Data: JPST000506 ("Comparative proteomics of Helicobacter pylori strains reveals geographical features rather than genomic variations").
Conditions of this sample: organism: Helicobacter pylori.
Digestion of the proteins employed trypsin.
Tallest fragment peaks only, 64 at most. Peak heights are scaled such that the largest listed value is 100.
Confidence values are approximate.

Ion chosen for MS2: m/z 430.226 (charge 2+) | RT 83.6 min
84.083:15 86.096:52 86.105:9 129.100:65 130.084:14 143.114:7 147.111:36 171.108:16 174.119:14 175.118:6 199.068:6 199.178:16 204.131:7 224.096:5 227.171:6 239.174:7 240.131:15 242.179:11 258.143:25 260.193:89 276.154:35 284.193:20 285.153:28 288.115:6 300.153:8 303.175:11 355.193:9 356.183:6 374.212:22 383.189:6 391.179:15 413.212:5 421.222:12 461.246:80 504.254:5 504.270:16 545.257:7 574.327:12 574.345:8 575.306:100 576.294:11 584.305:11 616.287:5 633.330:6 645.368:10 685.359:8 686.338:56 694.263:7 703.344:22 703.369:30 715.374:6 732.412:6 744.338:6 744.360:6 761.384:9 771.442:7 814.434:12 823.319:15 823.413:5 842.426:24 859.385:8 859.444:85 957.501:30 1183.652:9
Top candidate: (+57.02)-VQALDEK
Assignment confidence: 0.90
Other possibilities: none
PTMs: carbamidomethylation on the N-terminus; Calculated mass: 858.4447 Da; Explained intensity: 42%; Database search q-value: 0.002; Precursor neutral mass: 858.437 Da
Ion assignments:
imm L/I 86.096
a1 129.100
y1-NH3 130.084
y1 147.111
y2-H2O 258.143
y2 276.154
b2 285.153
internal ALD 300.153
y3 391.179
prec-H2O++ 421.222
y4 504.270
y5 575.306
b5 584.305
y6-H2O 685.359
y6-NH3 686.338
y6 703.369